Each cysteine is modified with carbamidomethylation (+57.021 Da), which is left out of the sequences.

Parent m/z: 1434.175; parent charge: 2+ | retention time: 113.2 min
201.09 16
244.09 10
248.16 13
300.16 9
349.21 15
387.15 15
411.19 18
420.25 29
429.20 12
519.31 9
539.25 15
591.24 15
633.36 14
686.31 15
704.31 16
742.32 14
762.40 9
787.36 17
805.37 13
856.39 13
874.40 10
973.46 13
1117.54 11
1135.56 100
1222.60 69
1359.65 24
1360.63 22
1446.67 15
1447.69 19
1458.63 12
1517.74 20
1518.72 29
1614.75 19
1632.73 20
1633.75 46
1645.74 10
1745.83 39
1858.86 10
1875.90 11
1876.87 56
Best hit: EAIDAGFTSVMIDASHSPFEENVATTK
Reliability: 0.99
Modifications: none | Formula: C124H191N31O45S | Calculated mass: 2866.3331 Da | Source protein: Fructose-bisphosphate aldolase (fba, P67477) | Protein's organism: Staphylococcus aureus | Order taken from the database: E1-A2, I3-D4, A5-F7, S9-V10, P18-E20, T26-K27
Fragment annotation:
248.16,y2
349.21,y3
420.25,y4
519.31,y5
633.36,y6
762.40,y7
1135.56,y10
1222.60,y11
1359.65,y12
1446.67,y13
1517.74,y14
1632.73,y15
1745.83,y16
1876.87,y17
201.09,b2
429.20,b4
704.31,b7
805.37,b8
1645.74,b16
1117.54,y10-H2O
1614.75,y15-H2O
1858.86,y17-H2O
1360.63,y26-H2O++
411.19,b4-H2O
539.25,b6-H2O
686.31,b7-H2O
787.36,b8-H2O
874.40,b9-H2O
973.46,b10-H2O
244.09,int(EN)
300.16,int(AID)

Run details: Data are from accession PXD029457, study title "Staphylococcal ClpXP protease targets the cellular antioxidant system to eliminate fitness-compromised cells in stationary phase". The material is from Staphylococcus aureus. The digest was prepared with trypsin. The mass spectrometer used for acquisition was Orbitrap Fusion Lumos.